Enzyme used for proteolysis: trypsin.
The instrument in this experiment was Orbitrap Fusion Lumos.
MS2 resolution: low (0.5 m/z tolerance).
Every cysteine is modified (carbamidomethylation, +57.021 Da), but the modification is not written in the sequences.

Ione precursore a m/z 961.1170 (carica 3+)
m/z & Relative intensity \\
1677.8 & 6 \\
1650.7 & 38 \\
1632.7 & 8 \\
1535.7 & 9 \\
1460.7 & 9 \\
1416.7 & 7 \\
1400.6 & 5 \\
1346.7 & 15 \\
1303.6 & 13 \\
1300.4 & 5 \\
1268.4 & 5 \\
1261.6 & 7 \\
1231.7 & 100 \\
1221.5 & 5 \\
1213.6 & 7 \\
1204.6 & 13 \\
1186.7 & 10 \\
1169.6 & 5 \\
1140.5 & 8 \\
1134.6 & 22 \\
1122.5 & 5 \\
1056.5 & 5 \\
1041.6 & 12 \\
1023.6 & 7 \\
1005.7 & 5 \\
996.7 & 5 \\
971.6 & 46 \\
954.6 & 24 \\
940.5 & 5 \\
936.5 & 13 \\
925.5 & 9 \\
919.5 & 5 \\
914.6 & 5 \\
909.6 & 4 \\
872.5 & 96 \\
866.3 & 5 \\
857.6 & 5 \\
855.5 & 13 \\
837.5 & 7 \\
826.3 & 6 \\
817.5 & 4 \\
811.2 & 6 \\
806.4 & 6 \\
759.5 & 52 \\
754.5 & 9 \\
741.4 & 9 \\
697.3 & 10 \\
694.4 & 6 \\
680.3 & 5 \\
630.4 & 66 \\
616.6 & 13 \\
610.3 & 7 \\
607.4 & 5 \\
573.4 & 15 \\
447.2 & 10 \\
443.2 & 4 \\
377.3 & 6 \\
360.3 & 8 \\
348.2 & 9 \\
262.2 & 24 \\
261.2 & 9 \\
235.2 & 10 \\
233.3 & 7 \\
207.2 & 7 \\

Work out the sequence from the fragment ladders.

The precursor appears at m/z 961.1170 with charge 3+; its neutral mass is 2880.329 Da.

y series, C-terminal end first, starting from the mass of water plus a proton (19.018):
y2 262.2: +243.2 = a gap that may be D + K/Q, or E + N, or G + W, or R + S (this step gives no order)
y3 377.3: +115.1 = D
y5 573.4: +196.1 = a gap that may be P + V (this step gives no order)
y6 630.4: +57.0 = G
y7 759.5: +129.1 = E
y8 872.5: +113.0 = L/I
y9 971.6: +99.1 = V
y10 1134.6: +163.0 = Y
y11 1231.7: +97.1 = P
y12 1346.7: +115.0 = D
y13 1460.7: +114.0 = N
y15 1677.8: +217.1 = a gap that may be C(+57.02) + G (this step gives no order)
Subtracting the last y ion from MH+: 1203.5 = a gap (residues unknown)

We read the b series from the N-terminus, starting from a proton (1.007):
b2 235.2: +234.2 = a gap that may be A + Y, or F + S, or H + P, or M(+15.99) + S (this step gives no order)
b3 348.2: +113.0 = L/I
b? 754.5: +406.3 = a gap (residues unknown)
b? 855.5: +101.0 = T
b? 954.6: +99.1 = V
b? 1041.6: +87.0 = S
b? 1204.6: +163.0 = Y
b? 1261.6: +57.0 = G
b? 1535.7: +274.1 = a gap that may be C(+57.02) + N, or H + H (this step gives no order)
b? 1650.7: +115.0 = D

From b 1261.6, y 1460.7 and the neutral mass: 160.0 = C(+57.02)

What the steps support is [234.2 Da]L[406.3 Da]TVSYGCNDPYVLEG[196.1 Da]D[243.2 Da]; they leave the rest open. L is written for L/I.

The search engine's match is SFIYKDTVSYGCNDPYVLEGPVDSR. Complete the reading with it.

The gap of 234.2 is SF, calculated 234.100.
The gap of 406.3 is YKD, calculated 406.185.
The gap of 196.1 is PV, calculated 196.121.
The gap of 243.2 is SR, calculated 243.133.
Its calculated mass is 2880.328 Da, and the precursor gives 2880.329.

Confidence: 99%
Ions assigned: 262.2 (y2), 377.3 (y3), 573.4 (y5), 630.4 (y6), 759.5 (y7), 872.5 (y8), 971.6 (y9), 1134.6 (y10), 1231.7 (y11), 616.6 (y11(2+)), 1346.7 (y12), 1460.7 (y13), 811.2 (y14(2+)), 1677.8 (y15), 235.2 (b2), 348.2 (b3), 754.5 (b6), 855.5 (b7), 954.6 (b8), 1041.6 (b9), 1204.6 (b10), 1261.6 (b11), 1535.7 (b13), 1650.7 (b14), 360.3 (y3-17), 741.4 (y7-18), 1213.6 (y11-18), 837.5 (b7-18), 936.5 (b8-18), 1023.6 (b9-18), 1632.7 (b14-18), 996.7 (b17-18(2+)), 207.2 (a2)